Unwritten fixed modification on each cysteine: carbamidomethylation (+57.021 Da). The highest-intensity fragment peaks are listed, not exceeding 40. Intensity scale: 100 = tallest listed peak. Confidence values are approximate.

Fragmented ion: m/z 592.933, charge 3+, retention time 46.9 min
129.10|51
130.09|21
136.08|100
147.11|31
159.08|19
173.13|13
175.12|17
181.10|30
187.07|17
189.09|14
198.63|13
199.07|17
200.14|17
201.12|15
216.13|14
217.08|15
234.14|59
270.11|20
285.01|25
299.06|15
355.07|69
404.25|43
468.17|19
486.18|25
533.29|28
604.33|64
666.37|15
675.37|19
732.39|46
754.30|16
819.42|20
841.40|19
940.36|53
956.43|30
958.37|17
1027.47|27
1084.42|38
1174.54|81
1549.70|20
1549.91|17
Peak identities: y1 +K (147.11) | y2 +S (234.14) | y4 +GI (404.25) | y5 +E (533.29) | y6 +A (604.33) | y7 +A (675.37) | y8 +G (732.39) | y9 +S (819.42) | y10 +D[Cation:Na] (956.43) | y11 +A (1027.47) | y12 +F (1174.54) | b2 +ES (217.08) | b9 (958.37) | y1-H2O (129.10) | y1-NH3 (130.09) | y2-H2O (216.13) | b2-H2O (199.07) | b3-H2O (270.11) | b5-H2O (486.18) | b9-H2O (940.36) | b11-H2O (1084.42) | a2 (189.09) | SA internal (159.08) | TV-CO internal (173.13) | AD internal (187.07) | TV internal (201.12)
Sequence: ESADTVFADSGAAEGISK and a sodium ion in place of a proton (+21.982 Da), position not fixed by the fragments
Probability correct: 90%
Source protein: Do family serine endopeptidase (FUT82_02860, A0A0B7GXS8); Location: 34-51

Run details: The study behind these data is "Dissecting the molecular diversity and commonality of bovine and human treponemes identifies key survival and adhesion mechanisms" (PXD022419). Sample details: organism: Treponema phagedenis; material: cell pellet. Digested with trypsin. The instrument in this experiment was Q Exactive.